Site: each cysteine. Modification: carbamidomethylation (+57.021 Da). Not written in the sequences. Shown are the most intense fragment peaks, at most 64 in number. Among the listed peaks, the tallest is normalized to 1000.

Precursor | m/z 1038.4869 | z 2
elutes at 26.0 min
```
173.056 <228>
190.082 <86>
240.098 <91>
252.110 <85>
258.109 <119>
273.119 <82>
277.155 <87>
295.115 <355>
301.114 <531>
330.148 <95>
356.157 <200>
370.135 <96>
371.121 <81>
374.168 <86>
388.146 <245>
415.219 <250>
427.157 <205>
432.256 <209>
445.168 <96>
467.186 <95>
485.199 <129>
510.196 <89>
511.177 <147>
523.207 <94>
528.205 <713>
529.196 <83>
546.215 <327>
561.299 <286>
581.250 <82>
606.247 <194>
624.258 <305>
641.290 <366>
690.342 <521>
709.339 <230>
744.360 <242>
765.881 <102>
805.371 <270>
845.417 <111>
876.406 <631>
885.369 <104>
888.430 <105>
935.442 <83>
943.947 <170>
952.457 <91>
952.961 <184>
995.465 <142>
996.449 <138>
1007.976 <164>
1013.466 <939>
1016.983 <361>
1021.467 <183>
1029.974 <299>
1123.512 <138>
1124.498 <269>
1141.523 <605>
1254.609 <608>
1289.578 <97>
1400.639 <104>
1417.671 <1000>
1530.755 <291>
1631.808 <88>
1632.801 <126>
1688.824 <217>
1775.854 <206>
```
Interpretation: (+43.01)-EQSGTIYLQHADEEREK [0.99]
Formula: C86H134N26O34
Error: +1.8 ppm
Intensity explained: 73%
Source protein: Nuclear pore glycoprotein p62 (NUP62, P37198)
Residues: 416-432
Organism: Homo sapiens
Neutral mass: 2074.959 Da
Order not shown by the fragments: R15-K17
Ion assignments:
b1: 173.056
a2: 273.119
int(IY): 277.155
b2: 301.114
b3-H2O: 370.135
b3-NH3: 371.121
int(QSGT): 374.168
b3: 388.146
b4-H2O: 427.157
y3: 432.256
b4: 445.168
b5-H2O: 528.205
b5: 546.215
y4: 561.299
b6-H2O: 641.290
y5: 690.342
y11 2+: 709.339
y12 2+: 765.881
y6: 805.371
y7: 876.406
y15 2+: 888.430
b8: 935.442
y16-NH3 2+: 943.947
y16 2+: 952.457
y16 2+ M+1: 952.961
y8: 1013.466
prec-NH3 2+: 1029.974
y9-H2O: 1123.512
y9-NH3: 1124.498
y9: 1141.523
y10: 1254.609
y11-NH3: 1400.639
y11: 1417.671
y12: 1530.755
y13: 1631.808
y13 M+1: 1632.801
y14: 1688.824
y15: 1775.854

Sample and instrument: Species sampled: Homo sapiens. The sample: clinical group: histologically normal; time: adult; material: monocytes; extract: basic reversed-phase peptide fractionation; method: basic reversed-phase fractionation, LTQ Orbitrap Elite; fraction: 13. Enzymatic digestion was performed using trypsin. Spectra were acquired by HCD fragmentation.